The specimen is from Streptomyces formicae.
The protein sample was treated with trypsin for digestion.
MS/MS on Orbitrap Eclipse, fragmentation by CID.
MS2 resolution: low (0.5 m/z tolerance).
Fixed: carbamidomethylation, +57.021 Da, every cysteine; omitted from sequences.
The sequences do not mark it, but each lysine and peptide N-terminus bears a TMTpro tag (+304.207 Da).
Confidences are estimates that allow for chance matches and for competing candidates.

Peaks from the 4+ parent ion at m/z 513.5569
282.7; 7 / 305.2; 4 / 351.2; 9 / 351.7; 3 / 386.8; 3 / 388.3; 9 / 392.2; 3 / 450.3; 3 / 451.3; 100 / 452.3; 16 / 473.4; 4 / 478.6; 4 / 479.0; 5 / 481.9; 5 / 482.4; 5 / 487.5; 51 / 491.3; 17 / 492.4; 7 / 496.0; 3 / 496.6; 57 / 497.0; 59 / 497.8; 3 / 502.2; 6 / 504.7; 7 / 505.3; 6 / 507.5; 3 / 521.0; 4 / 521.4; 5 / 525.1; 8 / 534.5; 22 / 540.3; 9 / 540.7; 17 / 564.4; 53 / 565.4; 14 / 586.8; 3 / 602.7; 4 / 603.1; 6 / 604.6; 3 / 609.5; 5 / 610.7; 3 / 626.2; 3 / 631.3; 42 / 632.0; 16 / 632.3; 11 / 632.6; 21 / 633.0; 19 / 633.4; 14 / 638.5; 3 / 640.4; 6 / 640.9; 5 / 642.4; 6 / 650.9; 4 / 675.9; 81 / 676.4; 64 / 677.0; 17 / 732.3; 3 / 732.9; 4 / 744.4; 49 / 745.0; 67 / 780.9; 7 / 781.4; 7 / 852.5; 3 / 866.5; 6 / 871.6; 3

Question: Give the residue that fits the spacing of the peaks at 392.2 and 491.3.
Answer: The residue mass of valine (V) is 99.1, which matches the gap of 99.1.

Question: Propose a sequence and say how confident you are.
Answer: {"SVPYQRPFAHIK": "99%"}

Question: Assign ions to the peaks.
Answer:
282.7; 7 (?) / 305.2; 4 (?) / 351.2; 9 (y3^2) / 351.7; 3 (?) / 386.8; 3 (?) / 388.3; 9 (?) / 392.2; 3 (b1) / 450.3; 3 (?) / 451.3; 100 (y1) / 452.3; 16 (y1 iso1) / 473.4; 4 (?) / 478.6; 4 (?) / 479.0; 5 (?) / 481.9; 5 (?) / 482.4; 5 (?) / 487.5; 51 (?) / 491.3; 17 (b2) / 492.4; 7 (b2 iso1) / 496.0; 3 (?) / 496.6; 57 (?) / 497.0; 59 (b10^3) / 497.8; 3 (?) / 502.2; 6 (?) / 504.7; 7 (?) / 505.3; 6 (?) / 507.5; 3 (?) / 521.0; 4 (?) / 521.4; 5 (?) / 525.1; 8 (?) / 534.5; 22 (b11^3) / 540.3; 9 (?) / 540.7; 17 (?) / 564.4; 53 (y2) / 565.4; 14 (y2 iso1) / 586.8; 3 (y7^2) / 602.7; 4 (?) / 603.1; 6 (?) / 604.6; 3 (?) / 609.5; 5 (?) / 610.7; 3 (?) / 626.2; 3 (?) / 631.3; 42 (b8-H2O^2) / 632.0; 16 (?) / 632.3; 11 (?) / 632.6; 21 (?) / 633.0; 19 (?) / 633.4; 14 (?) / 638.5; 3 (?) / 640.4; 6 (?) / 640.9; 5 (?) / 642.4; 6 (?) / 650.9; 4 (y8^2) / 675.9; 81 (b9^2) / 676.4; 64 (?) / 677.0; 17 (?) / 732.3; 3 (?) / 732.9; 4 (?) / 744.4; 49 (b10^2) / 745.0; 67 (?) / 780.9; 7 (y10^2) / 781.4; 7 (?) / 852.5; 3 (?) / 866.5; 6 (?) / 871.6; 3 (?)

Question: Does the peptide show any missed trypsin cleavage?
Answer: None.